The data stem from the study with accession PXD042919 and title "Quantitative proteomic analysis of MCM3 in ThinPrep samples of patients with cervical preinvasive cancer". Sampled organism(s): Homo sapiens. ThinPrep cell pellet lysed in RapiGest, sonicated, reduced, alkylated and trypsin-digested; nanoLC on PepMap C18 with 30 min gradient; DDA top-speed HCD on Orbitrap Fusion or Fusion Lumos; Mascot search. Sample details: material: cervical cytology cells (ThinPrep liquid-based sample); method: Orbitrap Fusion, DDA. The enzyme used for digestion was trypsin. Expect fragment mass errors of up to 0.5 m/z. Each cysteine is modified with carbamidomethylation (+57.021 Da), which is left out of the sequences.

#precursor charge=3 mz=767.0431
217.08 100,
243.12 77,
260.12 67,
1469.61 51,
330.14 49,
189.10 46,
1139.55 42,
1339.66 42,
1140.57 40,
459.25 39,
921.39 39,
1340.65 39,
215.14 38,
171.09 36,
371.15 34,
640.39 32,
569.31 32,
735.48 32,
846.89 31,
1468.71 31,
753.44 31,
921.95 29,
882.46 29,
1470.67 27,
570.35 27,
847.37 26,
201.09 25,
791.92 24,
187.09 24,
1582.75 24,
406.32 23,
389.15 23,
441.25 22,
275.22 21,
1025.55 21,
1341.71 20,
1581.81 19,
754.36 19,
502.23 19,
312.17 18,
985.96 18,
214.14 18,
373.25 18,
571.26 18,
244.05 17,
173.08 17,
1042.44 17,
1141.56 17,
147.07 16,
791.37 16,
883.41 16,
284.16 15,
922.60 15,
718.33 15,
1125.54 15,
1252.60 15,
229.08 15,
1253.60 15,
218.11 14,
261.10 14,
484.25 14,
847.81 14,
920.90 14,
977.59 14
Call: TDLEMQIESLNE[Methyl]ELAYMKK
How sure: 70%
Runners-up: TDLEMQIESLNEE[Methyl]LAYMKK [20%]
Same sequence; the site is what is uncertain.
Neutral mass: 2298.107 Da
Assignments (best match):
147.07: y1
189.10: a2
217.08: b2
275.22: y2
312.17: b3-H2O
330.14: b3
389.15: y3-NH3
406.32: y3
441.25: b4-H2O or y11-H2O 3+
459.25: b4
569.31: y4
640.39: y5
718.33: b6
753.44: y6
754.36: y6 M+1
791.37: y13 2+
882.46: y7
883.41: y7 M+1
921.39: y15 2+
985.96: y16 2+
1025.55: y8
1042.44: y17 2+
1139.55: y9
1252.60: y10
1253.60: y10 M+1
1339.66: y11
1340.65: y11 M+1
1468.71: y12
1581.81: y13